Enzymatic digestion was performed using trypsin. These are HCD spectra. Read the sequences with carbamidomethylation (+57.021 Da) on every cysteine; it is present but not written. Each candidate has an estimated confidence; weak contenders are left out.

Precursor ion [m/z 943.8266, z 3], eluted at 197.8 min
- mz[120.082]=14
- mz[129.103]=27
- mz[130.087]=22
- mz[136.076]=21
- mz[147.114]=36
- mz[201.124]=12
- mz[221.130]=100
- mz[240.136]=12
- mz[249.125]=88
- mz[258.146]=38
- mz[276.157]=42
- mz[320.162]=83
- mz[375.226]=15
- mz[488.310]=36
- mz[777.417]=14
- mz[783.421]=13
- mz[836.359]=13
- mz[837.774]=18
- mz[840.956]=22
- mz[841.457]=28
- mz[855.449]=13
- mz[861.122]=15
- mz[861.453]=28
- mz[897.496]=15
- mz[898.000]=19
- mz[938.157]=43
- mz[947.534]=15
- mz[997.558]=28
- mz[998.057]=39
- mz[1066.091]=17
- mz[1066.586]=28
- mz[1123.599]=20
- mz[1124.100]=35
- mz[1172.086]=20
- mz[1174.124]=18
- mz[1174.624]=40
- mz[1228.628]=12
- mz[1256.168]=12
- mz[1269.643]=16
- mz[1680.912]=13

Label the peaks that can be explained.
imm F = 120.082 | y1-H2O = 129.103 | y1-NH3 = 130.087 | imm Y = 136.076 | y1 = 147.114 | int(TV) = 201.124 | a2 = 221.130 | b2 = 249.125 | y2-H2O = 258.146 | y2 = 276.157 | b3 = 320.162 | y3 = 375.226 | y4 = 488.310 | y13-H2O^2+ = 783.421 | b7 = 836.359 | y14^2+ = 840.956 | y14^2+ M+1 = 841.457 | y22^3+ = 861.122 | y22^3+ M+1 = 861.453 | y15^2+ = 897.496 | y15^2+ M+1 = 898.000 | p-NH3^3+ = 938.157 | y17^2+ = 997.558 | y17^2+ M+1 = 998.057 | y18^2+ = 1066.091 | y18^2+ M+1 = 1066.586 | y19^2+ = 1123.599 | y19^2+ M+1 = 1124.100 | y20^2+ = 1174.124 | y20^2+ M+1 = 1174.624 | y14 = 1680.912

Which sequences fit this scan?
TFAYTN[Deamidated]HTVLPEALERWPVDLVEK
How sure: 99%
Alternatives: -